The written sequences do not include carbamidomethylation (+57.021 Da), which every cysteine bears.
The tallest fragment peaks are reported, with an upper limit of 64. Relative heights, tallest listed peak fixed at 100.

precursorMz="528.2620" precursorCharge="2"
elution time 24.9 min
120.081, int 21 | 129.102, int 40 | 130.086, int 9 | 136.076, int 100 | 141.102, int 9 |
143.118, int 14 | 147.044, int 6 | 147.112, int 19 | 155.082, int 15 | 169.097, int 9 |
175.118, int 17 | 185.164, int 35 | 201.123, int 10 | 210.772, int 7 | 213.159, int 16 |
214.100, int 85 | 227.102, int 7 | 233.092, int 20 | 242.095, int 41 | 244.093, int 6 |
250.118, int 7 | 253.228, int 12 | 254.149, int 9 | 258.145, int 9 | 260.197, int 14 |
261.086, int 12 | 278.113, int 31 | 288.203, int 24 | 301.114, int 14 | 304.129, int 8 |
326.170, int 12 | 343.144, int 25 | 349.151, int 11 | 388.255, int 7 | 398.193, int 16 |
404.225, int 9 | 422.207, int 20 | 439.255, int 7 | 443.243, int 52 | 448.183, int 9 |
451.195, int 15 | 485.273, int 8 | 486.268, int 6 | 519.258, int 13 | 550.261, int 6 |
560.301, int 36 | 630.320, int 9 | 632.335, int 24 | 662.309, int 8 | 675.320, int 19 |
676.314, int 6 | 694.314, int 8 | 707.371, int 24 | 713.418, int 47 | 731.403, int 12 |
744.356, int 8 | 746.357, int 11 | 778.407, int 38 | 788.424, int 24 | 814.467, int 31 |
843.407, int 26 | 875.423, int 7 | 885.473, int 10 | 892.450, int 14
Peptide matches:
1. YNAFGQDIK (99%)
Chemical formula: C48H70N12O15
Monoisotopic mass: 1054.5084 Da
Error: +1.0 ppm
Share of listed intensity explained: 36%
Cleavages seen: 6 of 8
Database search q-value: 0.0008
Measured neutral mass: 1054.509 Da
Order not shown by the fragments: G5-D7
Peak annotations: 147.112: y1; 260.197: y2; 560.301: y5; 707.371: y6; 778.407: y7; 892.450: y8; 278.113: b2; 349.151: b3; 129.102: y1-H2O; 130.086: y1-NH3; 485.273: y4-H2O; 875.423: y8-NH3; 261.086: b2-NH3; 250.118: a2; 519.258: precursor-H2O++; 301.114: GQD internal; 448.183: FGQD internal; 120.081: imm F; 136.076: imm Y

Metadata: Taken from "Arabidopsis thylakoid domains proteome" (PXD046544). The sample originates from Arabidopsis thaliana. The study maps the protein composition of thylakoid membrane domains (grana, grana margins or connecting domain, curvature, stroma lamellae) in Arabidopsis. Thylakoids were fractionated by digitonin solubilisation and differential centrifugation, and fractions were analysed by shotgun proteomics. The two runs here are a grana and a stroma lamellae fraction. Sample conditions: strain: Col-0; genotype: wild type; material: thylakoid stroma lamellae fraction. Protease: trypsin. The fragmentation method was HCD, and the measurements were made on Q Exactive.